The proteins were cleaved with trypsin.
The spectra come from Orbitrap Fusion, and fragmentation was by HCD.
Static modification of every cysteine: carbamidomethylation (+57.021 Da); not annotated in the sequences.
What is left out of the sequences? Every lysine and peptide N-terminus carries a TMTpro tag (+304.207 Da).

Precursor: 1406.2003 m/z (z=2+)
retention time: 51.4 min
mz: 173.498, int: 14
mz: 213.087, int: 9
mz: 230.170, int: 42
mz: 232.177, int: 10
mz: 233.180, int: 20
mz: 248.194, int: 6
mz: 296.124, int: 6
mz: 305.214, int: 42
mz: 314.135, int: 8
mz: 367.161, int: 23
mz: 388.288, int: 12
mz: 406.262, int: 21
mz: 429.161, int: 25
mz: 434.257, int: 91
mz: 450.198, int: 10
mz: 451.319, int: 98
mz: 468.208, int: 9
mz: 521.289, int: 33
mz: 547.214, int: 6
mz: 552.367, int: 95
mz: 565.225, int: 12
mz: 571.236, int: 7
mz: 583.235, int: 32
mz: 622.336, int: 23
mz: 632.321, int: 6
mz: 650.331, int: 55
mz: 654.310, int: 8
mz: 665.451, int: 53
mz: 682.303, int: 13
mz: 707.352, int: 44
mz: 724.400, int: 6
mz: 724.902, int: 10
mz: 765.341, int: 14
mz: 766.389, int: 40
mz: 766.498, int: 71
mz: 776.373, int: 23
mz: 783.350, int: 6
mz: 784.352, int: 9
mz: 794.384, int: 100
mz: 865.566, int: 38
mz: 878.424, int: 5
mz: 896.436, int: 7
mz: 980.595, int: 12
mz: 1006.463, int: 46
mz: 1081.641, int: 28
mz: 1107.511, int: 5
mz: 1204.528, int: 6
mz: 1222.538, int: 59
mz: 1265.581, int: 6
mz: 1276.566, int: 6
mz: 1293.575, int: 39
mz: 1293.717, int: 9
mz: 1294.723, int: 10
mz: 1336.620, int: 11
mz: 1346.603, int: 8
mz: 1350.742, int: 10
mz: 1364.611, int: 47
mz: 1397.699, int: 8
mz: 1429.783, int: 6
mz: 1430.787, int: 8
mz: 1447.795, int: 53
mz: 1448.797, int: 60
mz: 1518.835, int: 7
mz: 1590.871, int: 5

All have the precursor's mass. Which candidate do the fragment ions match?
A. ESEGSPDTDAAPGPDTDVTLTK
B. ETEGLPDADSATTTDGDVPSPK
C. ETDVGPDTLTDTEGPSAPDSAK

Final answer: A, ESEGSPDTDAAPGPDTDVTLTK. Matched b and y ion counts: 22 for A, 2 for B and 3 for C.

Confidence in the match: 0.99
Explained peaks:
794.384  b5
451.319  y1
552.367  y2
434.257  b1
766.498  y4
1448.797  y11 iso1
1222.538  b9
650.331  b3
1447.795  y11
665.451  y3
1364.611  b11
1006.463  b7
707.352  b4
305.214  intact tag
766.389  a5
1293.575  b10
865.566  y5
521.289  b2
583.235  PGPDTD internal
1081.641  y7
429.161  PDTD internal
776.373  b5-H2O
367.161  PGPD internal
622.336  a3
406.262  a1
980.595  y6
1336.620  a11
1294.723  y9 iso1
724.902  y11^2 iso1
1350.742  y10
213.087  PD internal
1293.717  y9
468.208  PGPDT internal
1346.603  b11-H2O
314.135  PDT internal
1397.699  p-NH3^2
1430.787  y11-H2O iso1
1518.835  y12
571.236  PDTDAA internal
1204.528  b9-H2O
1265.581  a10
724.400  y11^2
632.321  b3-H2O
296.124  PDT-H2O internal
1429.783  y11-H2O
1107.511  b8